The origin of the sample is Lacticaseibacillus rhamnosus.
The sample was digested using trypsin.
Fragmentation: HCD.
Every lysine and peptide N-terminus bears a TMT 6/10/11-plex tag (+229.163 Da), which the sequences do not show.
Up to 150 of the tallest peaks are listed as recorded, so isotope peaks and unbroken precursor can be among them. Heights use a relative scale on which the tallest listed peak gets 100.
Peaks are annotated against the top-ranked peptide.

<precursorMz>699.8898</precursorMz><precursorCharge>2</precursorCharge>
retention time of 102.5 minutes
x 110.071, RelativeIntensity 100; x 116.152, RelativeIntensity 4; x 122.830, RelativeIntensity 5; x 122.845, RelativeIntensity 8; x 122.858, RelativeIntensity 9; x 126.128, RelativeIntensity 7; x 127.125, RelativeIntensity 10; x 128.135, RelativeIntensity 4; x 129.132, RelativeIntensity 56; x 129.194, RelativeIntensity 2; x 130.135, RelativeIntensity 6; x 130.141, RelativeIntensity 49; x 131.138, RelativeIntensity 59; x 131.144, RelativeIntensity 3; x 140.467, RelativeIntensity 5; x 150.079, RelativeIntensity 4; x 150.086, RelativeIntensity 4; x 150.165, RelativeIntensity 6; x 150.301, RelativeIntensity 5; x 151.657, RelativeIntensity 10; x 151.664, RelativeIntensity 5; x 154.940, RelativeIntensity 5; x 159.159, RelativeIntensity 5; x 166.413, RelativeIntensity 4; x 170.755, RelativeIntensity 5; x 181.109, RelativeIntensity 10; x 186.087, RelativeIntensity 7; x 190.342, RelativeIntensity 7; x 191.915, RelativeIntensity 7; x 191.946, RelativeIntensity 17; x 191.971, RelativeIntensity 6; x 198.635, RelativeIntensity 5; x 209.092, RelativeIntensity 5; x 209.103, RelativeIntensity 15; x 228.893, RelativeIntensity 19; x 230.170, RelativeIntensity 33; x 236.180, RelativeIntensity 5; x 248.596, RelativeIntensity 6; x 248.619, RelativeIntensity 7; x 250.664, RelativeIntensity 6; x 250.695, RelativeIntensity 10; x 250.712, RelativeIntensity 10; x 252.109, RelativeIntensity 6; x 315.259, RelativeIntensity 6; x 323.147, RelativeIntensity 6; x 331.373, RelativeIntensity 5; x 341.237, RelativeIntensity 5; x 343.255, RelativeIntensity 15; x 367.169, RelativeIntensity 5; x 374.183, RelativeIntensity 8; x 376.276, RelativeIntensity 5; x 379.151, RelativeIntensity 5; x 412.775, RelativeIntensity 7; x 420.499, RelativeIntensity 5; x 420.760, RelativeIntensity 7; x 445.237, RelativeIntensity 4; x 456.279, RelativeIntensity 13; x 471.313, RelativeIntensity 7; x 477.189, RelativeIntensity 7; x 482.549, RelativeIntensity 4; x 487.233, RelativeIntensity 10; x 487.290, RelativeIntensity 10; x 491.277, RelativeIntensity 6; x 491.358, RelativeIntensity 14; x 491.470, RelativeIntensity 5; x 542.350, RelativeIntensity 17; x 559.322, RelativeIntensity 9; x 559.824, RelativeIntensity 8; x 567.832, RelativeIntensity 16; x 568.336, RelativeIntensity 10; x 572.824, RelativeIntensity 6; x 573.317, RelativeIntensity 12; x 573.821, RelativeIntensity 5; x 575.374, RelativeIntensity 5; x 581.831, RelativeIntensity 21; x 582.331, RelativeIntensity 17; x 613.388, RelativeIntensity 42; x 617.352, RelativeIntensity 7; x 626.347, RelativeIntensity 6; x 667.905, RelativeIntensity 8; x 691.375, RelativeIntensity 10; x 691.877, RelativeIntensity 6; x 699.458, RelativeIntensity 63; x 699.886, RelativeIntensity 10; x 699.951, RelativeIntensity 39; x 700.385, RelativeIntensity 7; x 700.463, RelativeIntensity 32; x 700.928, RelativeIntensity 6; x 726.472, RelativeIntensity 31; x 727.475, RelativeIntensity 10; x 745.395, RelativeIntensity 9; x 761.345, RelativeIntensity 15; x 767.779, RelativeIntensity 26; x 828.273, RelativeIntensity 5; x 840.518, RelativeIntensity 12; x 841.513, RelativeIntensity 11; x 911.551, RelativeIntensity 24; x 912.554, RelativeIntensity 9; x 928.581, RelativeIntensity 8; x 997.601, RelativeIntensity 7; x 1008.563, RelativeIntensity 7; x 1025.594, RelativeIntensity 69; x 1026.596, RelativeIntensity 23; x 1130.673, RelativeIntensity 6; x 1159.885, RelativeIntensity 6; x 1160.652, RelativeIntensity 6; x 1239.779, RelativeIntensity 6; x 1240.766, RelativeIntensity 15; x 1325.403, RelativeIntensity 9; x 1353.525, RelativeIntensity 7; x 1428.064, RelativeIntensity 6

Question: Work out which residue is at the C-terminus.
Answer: F = phenylalanine.

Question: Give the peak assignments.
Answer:
  374.18 y3+
  343.26 b1+
  471.31 b2+
  542.35 b3+
  613.39 b4+
  726.47 b5+
  840.52 b6+
  911.55 b7+
  1025.59 b8+
  581.83 b9++
  617.35 b10++
  1008.56 b8-NH3+
  572.82 b9-H2O++
  573.32 b9-NH3++
  315.26 a1+
  997.60 a8+
  691.38 precursor-NH3++
  699.89 precursor++
  181.11 internal-HA-CO
  186.09 internal-NA
  209.10 internal-HA
  252.11 internal-NH
  323.15 internal-ANH
  110.07 Imm-H
  230.17 whole tag
  126.13 tag reporter
  127.13 tag reporter
  128.14 tag reporter
  129.13 tag reporter
  130.14 tag reporter
  130.14 tag reporter
  131.14 tag reporter
  131.14 tag reporter
  573.82 b9-NH3++ iso1
  582.33 b9++ iso1
  691.88 precursor-NH3++ iso1
  700.39 precursor++ iso1
  727.48 b5+ iso1
  841.51 b6+ iso1
  912.55 b7+ iso1
  1026.60 b8+ iso1

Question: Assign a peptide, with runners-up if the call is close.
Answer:
1) LQAALNANHAF: 99%

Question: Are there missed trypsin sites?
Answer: Zero missed sites.

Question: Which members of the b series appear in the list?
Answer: b1, b2, b3, b4, b5, b6, b7, b8, b9 and b10.

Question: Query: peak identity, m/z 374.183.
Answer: Identity of m/z 374.183: y3+ - the last 3 residues (HAF), charge 1+.